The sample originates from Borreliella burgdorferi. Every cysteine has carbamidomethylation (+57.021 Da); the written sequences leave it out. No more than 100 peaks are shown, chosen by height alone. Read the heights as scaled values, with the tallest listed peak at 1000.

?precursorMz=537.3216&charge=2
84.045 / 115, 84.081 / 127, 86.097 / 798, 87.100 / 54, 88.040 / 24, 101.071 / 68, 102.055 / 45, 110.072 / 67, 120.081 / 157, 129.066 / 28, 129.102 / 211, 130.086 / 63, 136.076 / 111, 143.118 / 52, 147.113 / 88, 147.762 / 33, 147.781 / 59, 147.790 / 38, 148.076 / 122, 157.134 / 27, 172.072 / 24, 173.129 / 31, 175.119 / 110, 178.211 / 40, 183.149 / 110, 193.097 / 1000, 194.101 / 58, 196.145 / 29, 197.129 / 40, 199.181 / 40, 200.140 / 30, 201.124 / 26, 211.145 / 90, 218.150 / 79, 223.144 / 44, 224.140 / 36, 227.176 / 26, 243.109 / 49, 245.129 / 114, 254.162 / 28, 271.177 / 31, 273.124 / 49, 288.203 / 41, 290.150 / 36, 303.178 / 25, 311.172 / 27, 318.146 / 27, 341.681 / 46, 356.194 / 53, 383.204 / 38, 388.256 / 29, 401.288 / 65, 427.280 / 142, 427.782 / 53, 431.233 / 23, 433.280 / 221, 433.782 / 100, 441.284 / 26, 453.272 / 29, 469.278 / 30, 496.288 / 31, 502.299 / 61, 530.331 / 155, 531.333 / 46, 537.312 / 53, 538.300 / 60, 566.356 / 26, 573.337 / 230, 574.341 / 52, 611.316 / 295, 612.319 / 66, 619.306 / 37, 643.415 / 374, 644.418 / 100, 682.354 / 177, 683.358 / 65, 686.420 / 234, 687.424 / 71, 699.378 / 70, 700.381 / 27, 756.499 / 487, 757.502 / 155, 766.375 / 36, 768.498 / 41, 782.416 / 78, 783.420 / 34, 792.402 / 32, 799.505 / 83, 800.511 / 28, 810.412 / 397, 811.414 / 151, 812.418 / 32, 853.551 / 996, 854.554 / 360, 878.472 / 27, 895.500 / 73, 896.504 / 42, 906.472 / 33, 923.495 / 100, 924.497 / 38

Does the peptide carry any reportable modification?
Yes, acetylation on the N-terminus and oxidation on M1.

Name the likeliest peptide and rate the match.
- [Acetyl]-M[Oxidation]KILELIR | 0.99

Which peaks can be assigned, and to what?
175.119: y_1, 288.203: y_2, 401.288: y_3, 530.331: y_4, 643.415: y_5, 756.499: y_6, 318.146: b_2, 431.233: b_3, 271.177: y_2-NH3, 290.150: a_2, 84.045: imm E-H2O, 84.081: imm K-NH3, 86.097: imm L/I, 102.055: imm E, 87.100: imm L/I M+1, 531.333: y_4 M+1, 644.418: y_5 M+1, 757.502: y_6 M+1

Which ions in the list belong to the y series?
y1, y2, y3, y4, y5 and y6.